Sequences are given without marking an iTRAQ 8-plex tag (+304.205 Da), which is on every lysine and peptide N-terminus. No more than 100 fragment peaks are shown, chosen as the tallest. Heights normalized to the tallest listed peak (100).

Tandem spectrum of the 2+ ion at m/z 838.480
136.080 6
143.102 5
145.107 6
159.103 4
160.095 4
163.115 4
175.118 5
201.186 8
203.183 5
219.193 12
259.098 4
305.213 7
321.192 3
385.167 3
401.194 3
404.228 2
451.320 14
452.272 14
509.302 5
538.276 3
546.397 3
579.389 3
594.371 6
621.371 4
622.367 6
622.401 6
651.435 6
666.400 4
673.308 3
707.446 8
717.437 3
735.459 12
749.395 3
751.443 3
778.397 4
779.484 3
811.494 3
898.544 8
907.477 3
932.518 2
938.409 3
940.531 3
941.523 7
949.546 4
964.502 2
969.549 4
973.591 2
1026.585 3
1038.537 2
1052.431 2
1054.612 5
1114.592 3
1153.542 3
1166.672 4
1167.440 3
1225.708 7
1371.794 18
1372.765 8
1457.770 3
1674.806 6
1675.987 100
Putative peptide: FGLIYAGAQK
Reliability: 0.99
Other possibilities: none
PTMs: only the fixed ones
Matched intensity: 47%
Bonds covered: 8 of 9
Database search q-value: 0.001
Taxon: Arachis hypogaea
Residues the ladder does not order: A8-Q9
Marked peaks: 305.213 -> intact tag, 451.320 -> y(1)+, 452.272 -> b(1)+, 509.302 -> b(2)+, 707.446 -> y(4)+, 735.459 -> b(4)+, 898.544 -> b(5)+, 941.523 -> y(6)+, 1026.585 -> b(7)+, 1054.612 -> y(7)+, 1225.708 -> b(9)+, 1675.987 -> prec+

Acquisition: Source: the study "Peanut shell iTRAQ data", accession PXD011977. Sample source (organism): Arachis hypogaea. Experimental condition: run type: fraction series; material: shell; extract: high-pH reversed-phase peptide fraction; itraq channels: mixed treatment conditions. Protein cleavage by trypsin. Acquired on TripleTOF 5600.